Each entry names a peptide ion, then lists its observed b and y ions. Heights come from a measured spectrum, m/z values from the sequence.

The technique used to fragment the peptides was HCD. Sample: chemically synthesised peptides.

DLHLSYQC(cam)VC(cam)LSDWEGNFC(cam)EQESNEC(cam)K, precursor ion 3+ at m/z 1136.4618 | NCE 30
147.113 171 y1
307.143 453 y2
366.177 511 b3
436.186 126 y3
479.261 380 b4
550.229 176 y4
566.293 172 b5
637.261 999 y5
766.304 421 y6
857.415 606 b7
894.362 238 y7
1017.446 424 b8
1023.405 522 y8
1116.514 678 b9
1183.435 609 y9
1276.545 433 b10
1330.504 204 y10
1501.568 193 y12
1591.688 236 b13
1630.611 157 y13

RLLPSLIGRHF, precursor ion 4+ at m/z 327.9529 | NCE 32
166.086 68 y1
270.192 999 b2
303.145 123 y2
309.512 38 y8^3
315.180 71 y5^2
371.722 22 y6^2
383.277 296 b3
415.238 28 y7^2
463.764 19 y8^2
516.268 416 y4
629.352 424 y5
742.436 146 y6
829.468 274 y7

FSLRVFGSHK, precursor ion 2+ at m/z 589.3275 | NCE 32
147.113 501 y1
235.108 72 b2
284.172 253 y2
371.204 67 y3
428.225 121 y4
472.277 40 y8^2
504.293 132 b4
515.793 108 y9^2
516.275 445 b9^2
575.294 111 y5
603.361 84 b5
674.362 81 y6
750.430 147 b6
807.451 259 b7
894.483 999 b8
943.547 41 y8
1030.579 62 y9
1031.542 563 b9

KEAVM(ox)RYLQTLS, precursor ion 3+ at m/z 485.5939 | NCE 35
106.050 989 y1
219.134 168 y2
258.145 149 b2
329.182 73 b3
366.197 70 b6^2
428.250 74 b4
447.729 298 b7^2
448.240 114 y4
504.271 854 b8^2
568.300 999 b9^2
618.824 504 b10^2
675.366 31 b11^2
1007.534 132 b8

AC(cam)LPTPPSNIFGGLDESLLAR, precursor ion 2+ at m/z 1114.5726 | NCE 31
175.119 24 y1
232.075 194 b2
246.156 18 y2
345.159 76 b3
359.240 15 y3
442.212 12 b4
472.324 6 y4
543.260 13 b5
559.356 29 y5
640.312 3 b6
688.399 72 y6
794.920 29 y15^2
803.426 24 y7
843.446 999 y16^2
893.970 13 y17^2
916.510 11 y8
942.497 38 y18^2
973.531 29 y9
999.039 30 y19^2
1030.553 93 y10
1051.524 4 b10
1177.621 135 y11
1198.593 3 b11
1290.705 38 y12
1404.748 24 y13
1491.780 28 y14
1588.833 65 y15
1685.886 182 y16
1786.933 19 y17
1883.986 64 y18

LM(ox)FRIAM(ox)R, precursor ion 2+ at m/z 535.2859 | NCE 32
175.119 999 y1
261.127 241 b2
322.154 46 y2
393.191 106 y3
405.226 160 y6^2
506.276 167 y4
564.296 89 b4
748.417 129 b6
895.453 167 b7

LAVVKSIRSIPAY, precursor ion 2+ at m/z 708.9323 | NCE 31
182.081 113 y1
185.128 762 b2
253.118 86 y2
284.197 973 b3
350.171 999 y3
383.265 142 b4
434.292 27 b8^2
463.255 18 y4
477.808 85 b9^2
511.360 29 b5
517.803 188 y9^2
534.350 140 b10^2
567.338 161 y10^2
582.877 67 b11^2
598.392 47 b6
616.872 195 y11^2
618.395 136 b12^2
652.390 179 y12^2
706.388 96 y6
711.476 9 b7
819.472 123 y7
867.577 30 b8
906.504 776 y8
954.609 117 b9
1034.599 781 y9
1067.693 481 b10
1133.668 467 y10
1232.736 120 y11
1235.783 22 b12
1303.773 17 y12

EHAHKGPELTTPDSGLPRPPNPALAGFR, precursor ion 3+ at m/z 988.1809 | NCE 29
175.119 40 y1
267.109 69 b2
338.146 110 b3
475.205 123 b4
520.288 15 y10^2
603.300 160 b5
646.865 12 y12^2
660.321 55 b6
731.420 12 y7
775.434 278 y15^2
881.473 46 y17^2
931.997 25 y18^2
962.487 20 b18^2
982.521 999 y19^2
1039.063 16 y20^2
1039.568 101 y10
1059.540 22 b20^2
1152.111 100 y22^2
1165.088 72 b22^2
1180.621 296 y23^2
1244.669 86 y24^2
1313.198 27 y25^2
1413.676 29 b13

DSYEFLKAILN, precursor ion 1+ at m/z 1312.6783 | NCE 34
133.061 6 y1
203.066 20 b2
246.145 24 y2
359.229 16 y3
366.130 186 b3
430.266 10 y4
495.172 909 b4
558.361 294 y5
642.241 757 b5
671.445 74 y6
755.325 408 b6
818.513 30 y7
883.420 80 b7
947.556 8 y8
954.457 999 b8
1067.541 343 b9
1180.625 65 b10

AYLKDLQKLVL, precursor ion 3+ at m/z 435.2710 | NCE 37
132.102 999 y1
231.170 426 y2
235.108 608 b2
348.192 55 b3
472.349 253 y4
476.287 24 b4
478.811 198 y8^2
535.353 43 y9^2
537.321 60 b9^2
591.314 198 b5
600.408 46 y5
704.398 134 b6
828.519 81 y7
832.456 118 b7
956.614 68 y8
960.551 29 b8